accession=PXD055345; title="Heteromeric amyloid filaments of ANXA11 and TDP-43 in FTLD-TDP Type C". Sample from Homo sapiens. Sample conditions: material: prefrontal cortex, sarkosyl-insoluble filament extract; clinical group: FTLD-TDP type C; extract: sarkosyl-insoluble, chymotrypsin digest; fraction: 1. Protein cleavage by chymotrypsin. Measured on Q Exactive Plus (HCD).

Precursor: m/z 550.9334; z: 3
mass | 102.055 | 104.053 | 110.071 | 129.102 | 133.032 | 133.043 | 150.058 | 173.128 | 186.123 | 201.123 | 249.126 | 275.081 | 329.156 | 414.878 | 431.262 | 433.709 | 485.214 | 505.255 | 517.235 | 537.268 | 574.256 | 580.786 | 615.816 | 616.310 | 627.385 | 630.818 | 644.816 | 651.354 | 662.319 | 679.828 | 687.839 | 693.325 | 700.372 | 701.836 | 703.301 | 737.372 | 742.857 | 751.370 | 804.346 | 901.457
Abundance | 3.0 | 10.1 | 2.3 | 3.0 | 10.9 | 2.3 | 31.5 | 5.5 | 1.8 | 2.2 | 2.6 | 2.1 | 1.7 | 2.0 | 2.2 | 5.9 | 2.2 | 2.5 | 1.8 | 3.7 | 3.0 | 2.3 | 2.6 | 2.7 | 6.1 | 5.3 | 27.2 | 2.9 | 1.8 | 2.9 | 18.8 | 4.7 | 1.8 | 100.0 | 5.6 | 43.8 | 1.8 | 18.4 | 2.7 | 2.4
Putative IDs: {"GDRSTGETIRSQNVM": 0.99}
Elemental formula: C64H111N23O26S | Monoisotopic mass: 1649.7791 Da | Precursor error: -0.5 ppm | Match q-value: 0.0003 | Protein: T-complex protein 1 subunit alpha (TCP1, P17987)
Peak labels: [(102.06, "imm. E"), (104.05, "imm. M"), (150.06, "y1"), (249.13, "y2"), (329.16, "b3"), (517.24, "b5"), (537.27, "b10(2+)"), (574.26, "b6"), (580.79, "b11(2+)"), (644.82, "b12(2+)"), (693.33, "b13-17(2+)"), (701.84, "b13(2+)"), (703.30, "b7"), (742.86, "b14-17(2+)"), (751.37, "b14(2+)"), (804.35, "b8")]